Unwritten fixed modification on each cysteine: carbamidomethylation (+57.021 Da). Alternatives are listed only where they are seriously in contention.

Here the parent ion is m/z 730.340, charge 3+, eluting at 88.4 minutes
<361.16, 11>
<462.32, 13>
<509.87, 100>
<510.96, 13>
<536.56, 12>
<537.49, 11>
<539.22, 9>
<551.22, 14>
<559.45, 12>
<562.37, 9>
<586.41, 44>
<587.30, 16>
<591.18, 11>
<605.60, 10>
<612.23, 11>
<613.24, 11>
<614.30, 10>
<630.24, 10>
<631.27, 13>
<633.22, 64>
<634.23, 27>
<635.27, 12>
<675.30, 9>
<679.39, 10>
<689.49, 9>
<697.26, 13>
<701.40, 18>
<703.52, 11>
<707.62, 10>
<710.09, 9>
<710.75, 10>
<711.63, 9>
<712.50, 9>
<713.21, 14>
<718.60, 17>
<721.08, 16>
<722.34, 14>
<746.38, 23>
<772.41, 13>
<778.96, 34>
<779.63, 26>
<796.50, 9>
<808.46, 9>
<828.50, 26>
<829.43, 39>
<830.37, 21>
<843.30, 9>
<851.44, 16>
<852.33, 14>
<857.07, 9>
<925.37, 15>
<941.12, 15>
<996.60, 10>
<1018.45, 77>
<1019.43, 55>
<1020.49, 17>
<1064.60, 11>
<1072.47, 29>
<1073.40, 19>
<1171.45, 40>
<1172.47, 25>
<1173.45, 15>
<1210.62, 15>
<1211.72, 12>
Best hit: not identified

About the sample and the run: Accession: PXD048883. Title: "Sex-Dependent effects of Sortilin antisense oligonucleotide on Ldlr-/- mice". Sample: Mus musculus. Aortic arches bead-homogenized, digested with the iST kit (30 µg protein); label-free nanoLC-MS/MS on C18 (90 min gradient) with an Orbitrap Fusion Lumos, top-speed CID and ion-trap MS/MS. Sample details: material: aortic arch; genotype: Ldlr knockout; medium: high-fat diet; time: 15 weeks of treatment; treatment: control antisense oligonucleotide (ASO-CT). enzyme=trypsin. Instrument: Orbitrap Fusion Lumos, CID. MS2 resolution: low (0.5 m/z tolerance).